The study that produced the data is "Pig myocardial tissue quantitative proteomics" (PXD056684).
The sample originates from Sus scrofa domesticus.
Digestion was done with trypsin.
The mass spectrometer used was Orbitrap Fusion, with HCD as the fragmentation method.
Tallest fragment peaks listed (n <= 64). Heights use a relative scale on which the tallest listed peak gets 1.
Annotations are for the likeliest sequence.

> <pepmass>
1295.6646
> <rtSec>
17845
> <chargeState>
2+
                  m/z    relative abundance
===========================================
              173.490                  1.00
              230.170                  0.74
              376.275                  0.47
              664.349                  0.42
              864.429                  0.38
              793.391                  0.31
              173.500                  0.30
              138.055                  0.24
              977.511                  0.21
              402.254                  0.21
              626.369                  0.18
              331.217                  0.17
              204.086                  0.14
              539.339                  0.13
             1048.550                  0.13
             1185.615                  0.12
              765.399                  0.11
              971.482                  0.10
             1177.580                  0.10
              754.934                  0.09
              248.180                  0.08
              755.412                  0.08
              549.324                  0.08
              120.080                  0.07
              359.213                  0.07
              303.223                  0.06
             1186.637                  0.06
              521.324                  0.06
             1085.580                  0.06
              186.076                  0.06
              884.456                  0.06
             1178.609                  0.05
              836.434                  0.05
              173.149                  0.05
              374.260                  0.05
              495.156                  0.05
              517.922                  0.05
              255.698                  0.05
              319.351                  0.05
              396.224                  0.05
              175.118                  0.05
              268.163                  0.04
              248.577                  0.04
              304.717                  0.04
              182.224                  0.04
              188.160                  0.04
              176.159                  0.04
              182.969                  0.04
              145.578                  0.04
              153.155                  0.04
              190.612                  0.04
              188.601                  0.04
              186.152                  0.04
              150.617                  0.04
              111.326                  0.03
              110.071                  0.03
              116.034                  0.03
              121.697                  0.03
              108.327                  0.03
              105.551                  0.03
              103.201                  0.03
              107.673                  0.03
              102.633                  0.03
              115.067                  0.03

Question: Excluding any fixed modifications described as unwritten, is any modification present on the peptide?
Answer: Yes, the peptide is modified: a TMT 6/10/11-plex tag on the N-terminus and a TMT 6/10/11-plex tag on K19.

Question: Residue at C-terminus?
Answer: It is lysine (K).

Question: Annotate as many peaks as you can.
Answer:
376.275: y(1)
539.339: y(2)
626.369: y(3)
755.412: y(4)
884.456: y(5)
971.482: y(6)
1185.615: y(8)
331.217: b(1)
402.254: b(2)
549.324: b(3)
664.349: b(4)
793.391: b(5)
864.429: b(6)
977.511: b(7)
1048.550: b(8)
303.223: a(1)
374.260: a(2)
521.324: a(3)
765.399: a(5)
836.434: a(6)
120.080: immonium F
230.170: tag ion

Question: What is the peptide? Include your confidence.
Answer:
1. [TMT6plex]-TAFDEAIAELDTLSEESYK[TMT6plex] (confidence 0.99)